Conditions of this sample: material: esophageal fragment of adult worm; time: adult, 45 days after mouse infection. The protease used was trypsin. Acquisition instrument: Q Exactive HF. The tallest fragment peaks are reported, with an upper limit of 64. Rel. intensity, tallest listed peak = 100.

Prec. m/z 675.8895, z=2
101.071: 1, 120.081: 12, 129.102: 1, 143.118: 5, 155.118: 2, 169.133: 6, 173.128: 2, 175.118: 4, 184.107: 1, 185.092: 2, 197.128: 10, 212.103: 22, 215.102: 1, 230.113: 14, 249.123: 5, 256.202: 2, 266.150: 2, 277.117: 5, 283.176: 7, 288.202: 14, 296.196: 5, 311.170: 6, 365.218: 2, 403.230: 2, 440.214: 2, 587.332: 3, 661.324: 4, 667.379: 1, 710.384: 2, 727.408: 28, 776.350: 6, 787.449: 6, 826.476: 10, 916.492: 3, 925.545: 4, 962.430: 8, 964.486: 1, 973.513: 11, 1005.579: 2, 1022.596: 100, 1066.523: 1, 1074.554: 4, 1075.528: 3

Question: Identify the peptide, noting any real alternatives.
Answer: GATVPVVPINDLR - secure

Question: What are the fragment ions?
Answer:
- 101.071: a2
- 169.133: int(VP-CO)
- 175.118: y1
- 197.128: int(VP)
- 212.103: b3-H2O
- 230.113: b3
- 288.202: y2
- 296.196: int(VPV)
- 311.170: b4-H2O
- 403.230: y3
- 440.214: int(PIND)
- 667.379: parent-NH3^2
- 710.384: y6-NH3
- 727.408: y6
- 826.476: y7
- 925.545: y8
- 1005.579: y9-NH3
- 1022.596: y9
Looks chimeric with: GAFTGEISPAMIR [z=2] - y5 587.332, y7 787.449, y8 916.492, y9 973.513, y10 1074.554